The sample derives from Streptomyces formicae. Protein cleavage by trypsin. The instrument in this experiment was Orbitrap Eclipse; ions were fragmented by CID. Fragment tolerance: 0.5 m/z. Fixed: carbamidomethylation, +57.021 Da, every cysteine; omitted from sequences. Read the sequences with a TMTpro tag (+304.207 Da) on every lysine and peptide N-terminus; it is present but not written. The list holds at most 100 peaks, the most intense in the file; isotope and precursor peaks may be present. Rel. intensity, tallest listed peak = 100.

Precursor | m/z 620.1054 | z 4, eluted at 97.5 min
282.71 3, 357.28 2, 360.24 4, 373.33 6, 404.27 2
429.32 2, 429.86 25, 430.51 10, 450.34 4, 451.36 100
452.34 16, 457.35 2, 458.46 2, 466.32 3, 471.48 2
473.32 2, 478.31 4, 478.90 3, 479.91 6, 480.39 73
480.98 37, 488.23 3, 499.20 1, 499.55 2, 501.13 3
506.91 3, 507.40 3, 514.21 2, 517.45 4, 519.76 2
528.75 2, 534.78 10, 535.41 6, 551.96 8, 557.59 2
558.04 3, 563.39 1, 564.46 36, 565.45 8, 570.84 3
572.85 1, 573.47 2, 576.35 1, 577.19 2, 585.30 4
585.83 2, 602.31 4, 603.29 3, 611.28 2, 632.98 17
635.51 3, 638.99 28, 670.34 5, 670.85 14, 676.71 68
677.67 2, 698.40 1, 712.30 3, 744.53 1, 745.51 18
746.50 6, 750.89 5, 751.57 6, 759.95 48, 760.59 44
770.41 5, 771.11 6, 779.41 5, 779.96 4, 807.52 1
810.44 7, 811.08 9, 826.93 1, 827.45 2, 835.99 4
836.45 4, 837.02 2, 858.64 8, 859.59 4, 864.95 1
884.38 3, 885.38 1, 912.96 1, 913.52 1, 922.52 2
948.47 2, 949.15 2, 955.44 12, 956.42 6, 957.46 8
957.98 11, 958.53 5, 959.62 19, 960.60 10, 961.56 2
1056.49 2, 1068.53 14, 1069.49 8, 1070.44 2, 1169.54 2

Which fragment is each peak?
ion	m/z
b5²⁺	429.86
y1	451.36
y1 M+1	452.34
b6²⁺	480.39
b2	517.45
y2	564.46
y2 M+1	565.45
y3	635.51
b4	745.51
b4 M+1	746.50
y12²⁺	759.95
b12²⁺	779.41
y13²⁺	810.44
b13²⁺	835.99
b5	858.64
b5 M+1	859.59
b16²⁺	957.98
b6	959.62
b6 M+1	960.60

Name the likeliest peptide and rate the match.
{"LVVELTPDEADALGDALK": "very high, 99%"}

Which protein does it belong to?
DUF3117 domain-containing protein (J4032_06065, A0ABY3WHQ3), residues 34 to 51.

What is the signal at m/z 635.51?
What appears at m/z 635.51 is y3, namely the last 3 residues (ALK), charge 1+.

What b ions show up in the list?
b2, b4, b5, b6, b12, b13 and b16.